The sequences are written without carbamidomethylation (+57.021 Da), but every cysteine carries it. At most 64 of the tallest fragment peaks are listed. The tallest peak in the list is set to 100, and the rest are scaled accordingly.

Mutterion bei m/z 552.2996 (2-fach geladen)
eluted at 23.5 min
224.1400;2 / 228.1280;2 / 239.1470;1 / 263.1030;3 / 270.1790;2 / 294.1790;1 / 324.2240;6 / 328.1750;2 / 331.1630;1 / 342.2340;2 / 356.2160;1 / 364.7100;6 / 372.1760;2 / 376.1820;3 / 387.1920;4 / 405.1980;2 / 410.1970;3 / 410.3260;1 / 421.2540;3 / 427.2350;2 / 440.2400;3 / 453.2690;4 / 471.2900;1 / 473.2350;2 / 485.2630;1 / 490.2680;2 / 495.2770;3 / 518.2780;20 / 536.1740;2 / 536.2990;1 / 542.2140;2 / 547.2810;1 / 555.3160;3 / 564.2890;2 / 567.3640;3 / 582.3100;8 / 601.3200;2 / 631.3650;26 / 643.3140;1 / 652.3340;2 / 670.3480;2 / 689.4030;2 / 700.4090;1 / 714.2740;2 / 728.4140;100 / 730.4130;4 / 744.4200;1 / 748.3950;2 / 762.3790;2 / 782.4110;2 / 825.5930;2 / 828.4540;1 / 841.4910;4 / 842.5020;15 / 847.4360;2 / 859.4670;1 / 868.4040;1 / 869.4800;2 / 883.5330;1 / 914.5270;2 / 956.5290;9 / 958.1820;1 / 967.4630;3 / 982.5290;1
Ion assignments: 405.1980 = y3, 518.2780 = y4, 631.3650 = y5, 728.4140 = y6, 364.7100 = y6 2+, 841.4910 = y7, 421.2540 = y7 2+, 956.5290 = y8, 263.1030 = b2, 376.1820 = b3, 473.2350 = b4, 828.4540 = b7, 387.1920 = y3-H2O, 324.2240 = internal LPL, 356.2160 = internal LLE, 372.1760 = internal LEE, 453.2690 = internal PLLE, 582.3100 = internal PLLEE
Top hit: FDLPLLEEK
Estimated probability: 0.99
Formula: C52H82N10O16
Calculated mass: 1102.5910 Da
Error: -5.8 ppm
Matched intensity: 67%
Backbone bonds with an ion: 7 of 8
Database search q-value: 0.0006
Measured neutral mass: 1102.585 Da
Residues whose order the peaks leave open: E8-K9

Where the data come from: The peptides come from proteins digested with trypsin. Spectra were acquired on timsTOF Pro.